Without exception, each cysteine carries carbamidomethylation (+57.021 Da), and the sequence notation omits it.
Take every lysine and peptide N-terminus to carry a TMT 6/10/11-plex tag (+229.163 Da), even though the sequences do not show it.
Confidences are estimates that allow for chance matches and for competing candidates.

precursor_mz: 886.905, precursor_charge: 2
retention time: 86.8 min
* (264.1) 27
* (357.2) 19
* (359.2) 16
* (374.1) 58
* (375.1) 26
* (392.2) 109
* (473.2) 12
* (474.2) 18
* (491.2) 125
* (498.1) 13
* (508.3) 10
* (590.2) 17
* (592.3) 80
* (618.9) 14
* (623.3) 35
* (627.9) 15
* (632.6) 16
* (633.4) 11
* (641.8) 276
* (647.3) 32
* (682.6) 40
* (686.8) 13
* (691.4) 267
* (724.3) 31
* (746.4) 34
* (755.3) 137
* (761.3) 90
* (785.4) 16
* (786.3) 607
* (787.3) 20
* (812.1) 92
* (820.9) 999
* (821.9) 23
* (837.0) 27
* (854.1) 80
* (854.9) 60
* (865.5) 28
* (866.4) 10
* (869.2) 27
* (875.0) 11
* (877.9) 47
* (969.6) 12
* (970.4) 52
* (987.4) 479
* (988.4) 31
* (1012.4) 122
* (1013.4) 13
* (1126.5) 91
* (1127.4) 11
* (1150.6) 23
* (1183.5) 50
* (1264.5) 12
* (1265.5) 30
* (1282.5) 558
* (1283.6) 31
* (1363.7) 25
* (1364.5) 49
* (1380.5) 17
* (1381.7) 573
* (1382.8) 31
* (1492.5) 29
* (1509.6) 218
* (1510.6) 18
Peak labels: 264.1 -> y2; 374.1 -> y3-H2O; 392.2 -> y3; 473.2 -> y4-H2O; 491.2 -> y4; 508.3 -> b2; 623.3 -> b3; 647.3 -> y6; 761.3 -> y7; 786.3 -> b4; 787.3 -> b4 13C; 877.9 -> precursor-H2O++; 970.4 -> y9-NH3; 987.4 -> y9; 988.4 -> y9 13C; 1012.4 -> b6; 1013.4 -> b6 13C; 1126.5 -> b7; 1127.4 -> b7 13C; 1150.6 -> y10; 1183.5 -> b8; 1264.5 -> b9-H2O; 1282.5 -> b9; 1283.6 -> b9 13C; 1363.7 -> b10-H2O; 1364.5 -> b10-NH3; 1381.7 -> b10; 1382.8 -> b10 13C; 1492.5 -> b11-NH3; 1509.6 -> b11; 1510.6 -> b11 13C
Candidates, best first: {"YDDYPENGVVQMN": 0.99}
Matched intensity: 59%; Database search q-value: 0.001; Protein match: E3 ubiquitin-protein ligase UHRF1 (UHRF1, Q96T88)

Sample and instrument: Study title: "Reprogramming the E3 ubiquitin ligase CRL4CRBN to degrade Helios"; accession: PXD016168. The sample is from Homo sapiens. Sample conditions: run type: fraction series; strain: Jurkat; material: cells; health: T-cell acute lymphoblastic leukemia cell line; time: 4 hours; tmt channels: vehicle (DMSO) x3, ALV1 1 µM, ALV2 1 µM; fraction: 4. The protease used was trypsin. Run on Orbitrap Fusion Lumos, fragmented with CID. MS2 resolution: low (0.5 m/z tolerance).